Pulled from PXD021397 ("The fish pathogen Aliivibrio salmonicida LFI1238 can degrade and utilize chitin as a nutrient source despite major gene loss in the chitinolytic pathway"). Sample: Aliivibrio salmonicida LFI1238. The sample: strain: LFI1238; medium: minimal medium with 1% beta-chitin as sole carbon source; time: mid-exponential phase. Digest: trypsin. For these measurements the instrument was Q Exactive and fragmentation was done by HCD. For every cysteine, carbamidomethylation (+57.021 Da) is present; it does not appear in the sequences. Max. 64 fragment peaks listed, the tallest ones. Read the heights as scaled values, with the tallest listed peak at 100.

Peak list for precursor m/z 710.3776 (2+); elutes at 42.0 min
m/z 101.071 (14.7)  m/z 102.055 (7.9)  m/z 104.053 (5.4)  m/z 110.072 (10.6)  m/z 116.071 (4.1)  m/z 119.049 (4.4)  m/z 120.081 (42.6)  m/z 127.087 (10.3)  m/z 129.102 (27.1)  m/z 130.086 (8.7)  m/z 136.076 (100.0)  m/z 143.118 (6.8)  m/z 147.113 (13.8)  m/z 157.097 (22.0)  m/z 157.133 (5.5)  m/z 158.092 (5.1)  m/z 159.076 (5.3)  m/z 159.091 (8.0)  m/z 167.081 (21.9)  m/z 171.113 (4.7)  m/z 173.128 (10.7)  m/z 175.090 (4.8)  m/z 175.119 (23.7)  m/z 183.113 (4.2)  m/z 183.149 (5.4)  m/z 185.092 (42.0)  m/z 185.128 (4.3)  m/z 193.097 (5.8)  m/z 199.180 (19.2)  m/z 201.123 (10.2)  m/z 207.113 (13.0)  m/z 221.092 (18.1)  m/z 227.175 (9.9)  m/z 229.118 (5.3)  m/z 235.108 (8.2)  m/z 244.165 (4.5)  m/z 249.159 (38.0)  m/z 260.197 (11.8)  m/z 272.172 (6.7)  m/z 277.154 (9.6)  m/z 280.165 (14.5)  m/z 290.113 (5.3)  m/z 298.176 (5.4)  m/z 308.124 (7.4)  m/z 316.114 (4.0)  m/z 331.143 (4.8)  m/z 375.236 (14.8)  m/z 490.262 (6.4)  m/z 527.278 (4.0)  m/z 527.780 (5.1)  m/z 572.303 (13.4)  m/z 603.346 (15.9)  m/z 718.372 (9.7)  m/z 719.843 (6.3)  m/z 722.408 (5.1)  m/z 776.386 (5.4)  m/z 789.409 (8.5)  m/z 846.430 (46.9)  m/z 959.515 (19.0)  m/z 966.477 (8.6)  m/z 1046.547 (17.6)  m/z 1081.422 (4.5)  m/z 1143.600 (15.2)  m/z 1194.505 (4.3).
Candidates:
- YLPSIGADIDLSR | 99%
Calculated mass: 1418.7405 Da
Error: +0.1 ppm
Share of listed intensity explained: 59%
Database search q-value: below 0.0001
Protein match: Putative hydro-lyase VSAL_I1435 (VSAL_I1435, B6EKU7)
Residues: 69-81
Assignments:
immonium Y: 136.08
int(IG-28): 143.12
int(PS-28): 157.10
y(1)-17: 158.09
int(PS-18): 167.08
int(IG): 171.11
int(SI-28): 173.13
y(1): 175.12
int(SI-18): 183.11
int(PS): 185.09
int(SI): 201.12
int(DI): 229.12
a(2): 249.16
b(2): 277.15
int(LPS-18): 280.17
int(LPS): 298.18
y(3): 375.24
y(4): 490.26
y(11)^2: 572.30
y(5): 603.35
y(6): 718.37
y(7): 789.41
y(8): 846.43
y(9): 959.52
y(10): 1046.55
y(11): 1143.60